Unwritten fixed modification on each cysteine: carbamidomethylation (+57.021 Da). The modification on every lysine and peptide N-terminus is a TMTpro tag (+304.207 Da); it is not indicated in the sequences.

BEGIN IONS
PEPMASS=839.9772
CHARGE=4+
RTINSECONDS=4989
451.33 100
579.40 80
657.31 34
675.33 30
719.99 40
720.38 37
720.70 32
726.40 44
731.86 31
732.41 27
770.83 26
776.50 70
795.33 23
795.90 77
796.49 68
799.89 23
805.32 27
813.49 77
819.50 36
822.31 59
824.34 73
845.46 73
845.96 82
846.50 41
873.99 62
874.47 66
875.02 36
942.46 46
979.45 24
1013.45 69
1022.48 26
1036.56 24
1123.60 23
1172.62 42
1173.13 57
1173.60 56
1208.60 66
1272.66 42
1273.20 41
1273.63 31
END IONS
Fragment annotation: 451.33 -> y1 +K; 579.40 -> y2 +Q; 726.40 -> y3 +M(+15.99); 813.49 -> y4 +S; 942.46 -> y5 +E; 1013.45 -> y6 +A; 675.33 -> b7^2+; 731.86 -> b8^2+ +L; 795.90 -> b10^2+ +GA; 845.46 -> b11^2+ +V; 874.47 -> b12^2+ +G; 979.45 -> b14^2+ +PL; 1036.56 -> b15^2+ +N; 1123.60 -> b17^2+ +SS; 1173.13 -> b18^2+ +V; 1208.60 -> b19^2+ +A; 1272.66 -> b20^2+ +E
Leading candidate: LVADKDVLGAVGPLNSSVAESM(+15.99)QK [secure]
PTMs: oxidation on M22
Elemental formula: C128[13C]21H253N31[15N]6O46S
Monoisotopic mass: 3355.8843 Da
Share of listed intensity explained: 48%
Bonds covered: 14 of 23
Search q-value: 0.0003
From protein: Branched-chain amino acid ABC transporter, amino acid-binding protein (KY5_1964, A0A291Q5U5)
Organism: Streptomyces formicae
Measured neutral mass: 3355.880 Da

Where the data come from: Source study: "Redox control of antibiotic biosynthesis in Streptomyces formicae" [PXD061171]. The sample was taken from Streptomyces formicae. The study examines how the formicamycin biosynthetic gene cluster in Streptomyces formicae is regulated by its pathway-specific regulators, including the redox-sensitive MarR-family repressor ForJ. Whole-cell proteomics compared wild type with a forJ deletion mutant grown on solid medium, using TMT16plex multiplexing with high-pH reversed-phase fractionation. Conditions of this sample: material: whole-cell biomass; medium: SFM agar; time: 5 days growth. Cleavage enzyme: trypsin. Fragment spectra were generated by CID and measured on Orbitrap Eclipse. Expect fragment mass errors of up to 0.5 m/z.